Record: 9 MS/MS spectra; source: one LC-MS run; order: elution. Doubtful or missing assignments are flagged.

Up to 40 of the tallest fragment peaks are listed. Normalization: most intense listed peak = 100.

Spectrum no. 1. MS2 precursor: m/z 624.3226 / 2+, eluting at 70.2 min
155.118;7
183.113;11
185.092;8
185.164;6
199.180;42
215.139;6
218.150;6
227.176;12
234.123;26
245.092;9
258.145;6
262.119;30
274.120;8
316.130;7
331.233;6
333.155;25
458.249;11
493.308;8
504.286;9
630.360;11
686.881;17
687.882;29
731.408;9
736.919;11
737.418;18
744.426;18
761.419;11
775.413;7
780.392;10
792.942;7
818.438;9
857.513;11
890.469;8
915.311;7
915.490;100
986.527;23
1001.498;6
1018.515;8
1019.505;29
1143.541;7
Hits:
  NFAPSTGVIE(cam)R, leaning, 70%
Peaks accounted for: 630.360 y5; 731.408 y6; 818.438 y7; 915.490 y8; 458.249 y8^2; 986.527 y9; 262.119 b2; 333.155 b3; 245.092 b2-NH3; 316.130 b3-NH3; 234.123 a2; 185.092 internal PS; 258.145 internal TGV

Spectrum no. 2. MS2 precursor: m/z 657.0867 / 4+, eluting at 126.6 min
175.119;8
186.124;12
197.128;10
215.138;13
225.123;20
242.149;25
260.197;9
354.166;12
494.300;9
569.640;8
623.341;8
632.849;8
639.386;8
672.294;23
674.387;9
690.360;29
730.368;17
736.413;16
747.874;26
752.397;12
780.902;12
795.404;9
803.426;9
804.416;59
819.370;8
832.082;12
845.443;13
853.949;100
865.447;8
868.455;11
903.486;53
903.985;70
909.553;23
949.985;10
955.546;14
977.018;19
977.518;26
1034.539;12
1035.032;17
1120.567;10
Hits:
  LQGSGNDFVVIDDRDEKLESFLK at M+1, confident, 99%
Matched intensity: 69%
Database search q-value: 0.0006
Source protein: Diaminopimelate epimerase (dapF, O67693)
Species: Aquifex aeolicus
Peaks accounted for: 260.197 y2; 494.300 y4; 623.341 y5; 632.849 y10^2; 690.360 y11^2; 747.874 y12^2; 804.416 y13^2; 853.949 y14^2; 569.640 y14^3; 903.486 y15^2; 977.018 y16^2; 1034.539 y17^2; 242.149 b2; 672.294 b7; 819.370 b8; 795.404 y13-H2O^2; 845.443 y14-NH3^2; 225.123 b2-NH3; 903.985 y15^2 13C; 977.518 y16^2 13C

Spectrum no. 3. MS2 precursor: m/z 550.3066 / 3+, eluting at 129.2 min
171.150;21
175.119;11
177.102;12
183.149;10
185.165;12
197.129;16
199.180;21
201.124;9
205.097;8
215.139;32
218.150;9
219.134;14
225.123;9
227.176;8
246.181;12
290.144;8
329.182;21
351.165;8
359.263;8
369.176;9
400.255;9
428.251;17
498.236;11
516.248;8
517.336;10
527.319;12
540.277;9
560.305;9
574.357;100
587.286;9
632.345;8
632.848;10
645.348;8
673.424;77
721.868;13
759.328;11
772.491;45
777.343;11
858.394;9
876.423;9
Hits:
  EIGSFADGVVVGSALVK at M+1, fairly confident, 90%
Matched intensity: 57%
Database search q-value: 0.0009
Source protein: Tryptophan synthase alpha chain (trpA, O67502)
Species: Aquifex aeolicus
Peaks accounted for: 246.181 y2; 359.263 y3; 517.336 y5; 574.357 y6; 673.424 y7; 772.491 y8; 777.343 b8; 225.123 b2-H2O; 369.176 b4-H2O; 516.248 b5-H2O; 587.286 b6-H2O; 759.328 b8-H2O; 858.394 b9-H2O; 215.139 a2; 329.182 internal GSAL

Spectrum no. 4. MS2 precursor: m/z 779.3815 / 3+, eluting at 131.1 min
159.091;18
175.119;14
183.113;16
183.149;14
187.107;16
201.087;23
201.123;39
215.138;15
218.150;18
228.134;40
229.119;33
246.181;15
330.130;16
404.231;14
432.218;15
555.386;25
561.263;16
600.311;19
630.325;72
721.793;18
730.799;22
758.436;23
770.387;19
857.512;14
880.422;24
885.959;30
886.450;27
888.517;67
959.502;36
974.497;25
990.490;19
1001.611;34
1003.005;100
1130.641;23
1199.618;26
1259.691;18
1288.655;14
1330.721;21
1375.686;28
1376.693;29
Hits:
  IN(deam)EDLKEFM(ox)PQEIVDLEEK, doubtful, 30%
  INEDLKEFM(ox)PQEIVDLEEK at M+1, doubtful, 10%
The extra dalton could be deamidation or an isotope peak.
Peaks accounted for, taking the likeliest candidate: 974.497 y8; 1199.618 y10; 600.311 y10^2; 229.119 b2; 201.123 a2

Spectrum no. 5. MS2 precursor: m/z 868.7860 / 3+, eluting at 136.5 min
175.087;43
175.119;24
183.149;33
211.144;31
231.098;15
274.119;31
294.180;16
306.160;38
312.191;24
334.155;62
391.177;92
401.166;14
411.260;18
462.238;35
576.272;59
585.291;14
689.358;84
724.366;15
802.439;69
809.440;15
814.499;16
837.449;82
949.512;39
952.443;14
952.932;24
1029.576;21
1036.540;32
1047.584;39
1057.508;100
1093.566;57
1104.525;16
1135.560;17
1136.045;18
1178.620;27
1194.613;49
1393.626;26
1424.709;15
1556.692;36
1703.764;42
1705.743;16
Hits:
  KVYFGEIPLMTETGSFIINGTER at M+2, fairly confident, 90%
Matched intensity: 49%
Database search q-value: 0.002
Source protein: DNA-directed RNA polymerase subunit beta (rpoB, O67762)
Species: Aquifex aeolicus
Peaks accounted for: 175.119 y1; 462.238 y4; 576.272 y5; 689.358 y6; 802.439 y7; 949.512 y8; 1036.540 y9; 1093.566 y10; 1194.613 y11; 1424.709 y13; 724.366 b6; 837.449 b7; 1047.584 b9; 1178.620 b10; 211.144 b2-NH3; 1029.576 b9-H2O; 231.098 internal TE

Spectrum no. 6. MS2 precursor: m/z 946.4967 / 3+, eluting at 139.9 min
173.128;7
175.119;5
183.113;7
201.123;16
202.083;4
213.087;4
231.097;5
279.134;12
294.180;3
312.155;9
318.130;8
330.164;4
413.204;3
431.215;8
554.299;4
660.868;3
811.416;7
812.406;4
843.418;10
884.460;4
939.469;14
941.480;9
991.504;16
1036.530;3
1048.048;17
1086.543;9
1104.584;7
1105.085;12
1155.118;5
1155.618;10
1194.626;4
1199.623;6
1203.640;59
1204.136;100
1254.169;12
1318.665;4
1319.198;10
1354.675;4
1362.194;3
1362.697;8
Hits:
  LSETPTLLTNTRFYLFGAGATYLMR at M+1, confident, 99%
Matched intensity: 84%
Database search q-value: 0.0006
Source protein: Uncharacterized protein aq_545 (aq_545, O66822)
Species: Aquifex aeolicus
Peaks accounted for: 175.119 y1; 811.416 y7; 939.469 y9; 1086.543 y10; 1199.623 y11; 1362.697 y12; 991.504 y17^2; 1048.048 y18^2; 1104.584 y19^2; 1155.118 y20^2; 1203.640 y21^2; 1254.169 y22^2; 1318.665 y23^2; 1362.194 y24^2; 201.123 b2; 330.164 b3; 431.215 b4; 1194.626 y21-H2O^2; 183.113 b2-H2O; 312.155 b3-H2O; 413.204 b4-H2O; 173.128 a2; 213.087 internal ET-H2O; 231.097 internal ET; 318.130 internal SET; 1105.085 y19^2 13C; 1155.618 y20^2 13C; 1204.136 y21^2 13C

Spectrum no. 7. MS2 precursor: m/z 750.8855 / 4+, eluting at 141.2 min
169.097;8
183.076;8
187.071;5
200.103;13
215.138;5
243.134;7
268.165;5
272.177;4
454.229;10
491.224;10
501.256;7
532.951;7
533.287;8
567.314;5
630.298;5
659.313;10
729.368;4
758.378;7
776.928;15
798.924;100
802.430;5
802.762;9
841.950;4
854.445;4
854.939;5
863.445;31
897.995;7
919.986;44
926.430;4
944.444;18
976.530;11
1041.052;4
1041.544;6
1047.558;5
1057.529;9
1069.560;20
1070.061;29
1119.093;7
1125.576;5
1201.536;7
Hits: none found

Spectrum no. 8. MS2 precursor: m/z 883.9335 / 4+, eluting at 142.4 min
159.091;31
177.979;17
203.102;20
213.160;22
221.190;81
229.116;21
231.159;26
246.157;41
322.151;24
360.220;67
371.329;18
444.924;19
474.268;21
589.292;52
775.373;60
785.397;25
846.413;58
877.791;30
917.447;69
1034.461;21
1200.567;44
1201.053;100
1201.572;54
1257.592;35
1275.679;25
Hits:
  GAVDTNGLM(ox)HEDVGGYKPWDLEIVAAWDIDAR at M+3, fairly confident, 85%
Matched intensity: 50%
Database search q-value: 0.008
Source protein: Inositol-3-phosphate synthase (ENJ61_05275, A0A7C5L9K3)
Species: Aquifex aeolicus
Peaks accounted for: 246.157 y2; 474.268 y4; 589.292 y5; 775.373 y6; 846.413 y7; 917.447 y8; 1201.053 b22^2; 1257.592 b23^2; 213.160 internal IV; 159.091 immonium W

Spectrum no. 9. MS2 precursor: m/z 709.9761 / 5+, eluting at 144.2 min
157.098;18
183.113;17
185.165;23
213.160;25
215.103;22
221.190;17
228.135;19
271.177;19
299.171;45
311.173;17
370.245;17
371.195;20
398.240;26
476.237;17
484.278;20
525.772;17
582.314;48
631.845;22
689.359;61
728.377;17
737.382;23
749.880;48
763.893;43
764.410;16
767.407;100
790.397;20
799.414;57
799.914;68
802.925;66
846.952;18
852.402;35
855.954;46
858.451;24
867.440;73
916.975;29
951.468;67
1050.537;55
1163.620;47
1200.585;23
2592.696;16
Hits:
  VGAAVGTGEETLDRVAALVEAGVDVIVVDTAHGHSK at M+3, confident, 99%
Matched intensity: 84%
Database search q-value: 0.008
Source protein: Inosine-5'-monophosphate dehydrogenase (guaB, O67820)
Species: Aquifex aeolicus
Peaks accounted for: 852.402 y8; 951.468 y9; 476.237 y9^2; 1050.537 y10; 525.772 y10^2; 1163.620 y11; 582.314 y11^2; 631.845 y12^2; 689.359 y13^2; 767.407 y15^2; 802.925 y16^2; 867.440 y17^2; 916.975 y18^2; 157.098 b2; 228.135 b3; 299.171 b4; 398.240 b5; 1200.585 b13; 728.377 b15^2; 763.893 b16^2; 799.414 b17^2; 855.954 b18^2; 846.952 b18-H2O^2; 271.177 a4; 370.245 a5; 185.165 internal LV-CO; 213.160 internal LV; 215.103 internal VD; 371.195 internal GVDV; 799.914 b17^2 13C

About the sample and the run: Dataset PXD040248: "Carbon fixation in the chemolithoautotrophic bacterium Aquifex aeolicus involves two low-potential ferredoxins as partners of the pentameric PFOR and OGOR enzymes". Taxonomy: Aquifex aeolicus. Recorded for this sample: strain: VF5; material: cells; medium: SME mineral medium with H2/CO2 and thiosulfate; time: late exponential phase; extract: soluble fraction. Enzymatic digestion was performed using trypsin. Note that the data were acquired on Q Exactive with HCD fragmentation.